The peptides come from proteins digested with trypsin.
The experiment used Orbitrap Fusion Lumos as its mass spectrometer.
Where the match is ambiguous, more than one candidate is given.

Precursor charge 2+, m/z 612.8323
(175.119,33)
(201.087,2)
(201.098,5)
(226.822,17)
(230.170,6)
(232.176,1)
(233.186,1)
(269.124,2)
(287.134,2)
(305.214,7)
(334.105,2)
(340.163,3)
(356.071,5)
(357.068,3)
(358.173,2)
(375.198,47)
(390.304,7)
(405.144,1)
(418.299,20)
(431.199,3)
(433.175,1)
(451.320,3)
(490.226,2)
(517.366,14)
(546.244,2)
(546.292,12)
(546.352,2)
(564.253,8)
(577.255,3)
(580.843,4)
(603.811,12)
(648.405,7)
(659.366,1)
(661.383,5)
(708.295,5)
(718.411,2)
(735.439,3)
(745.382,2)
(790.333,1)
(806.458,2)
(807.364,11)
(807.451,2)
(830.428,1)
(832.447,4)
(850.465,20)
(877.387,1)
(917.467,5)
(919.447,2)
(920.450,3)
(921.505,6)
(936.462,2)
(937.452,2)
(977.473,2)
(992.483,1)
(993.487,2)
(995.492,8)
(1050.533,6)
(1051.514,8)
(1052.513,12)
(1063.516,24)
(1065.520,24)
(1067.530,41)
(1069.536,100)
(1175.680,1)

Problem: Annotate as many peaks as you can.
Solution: 375.198 is y3, 175.119 is y1, 850.465 is b5, 418.299 is b1, 517.366 is b2, 807.364 is y7, 648.405 is b3, 390.304 is a1, 305.214 is tag ion, 921.505 is b6, 708.295 is y6, 832.447 is b5-H2O, 735.439 is b4, 577.255 is y5, 287.134 is y2-NH3, 334.105 is int(MSD), 490.226 is y4, 358.173 is y3-NH3, 433.175 is int(VMSD), 790.333 is y7-NH3, 405.144 is int(MSDA)

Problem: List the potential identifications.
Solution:
- (tmtpro)-IVMSDAER: 0.99

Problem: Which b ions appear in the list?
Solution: b1, b2, b3, b4, b5 and b6.

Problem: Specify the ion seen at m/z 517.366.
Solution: For m/z 517.366, the assignment is b2: the first 2 residues (IV), charge 1+.

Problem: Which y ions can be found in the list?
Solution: y1, y3, y4, y5, y6 and y7.

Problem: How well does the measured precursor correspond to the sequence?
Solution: That is an error of -0.3 ppm, since the calculated m/z is 612.8325.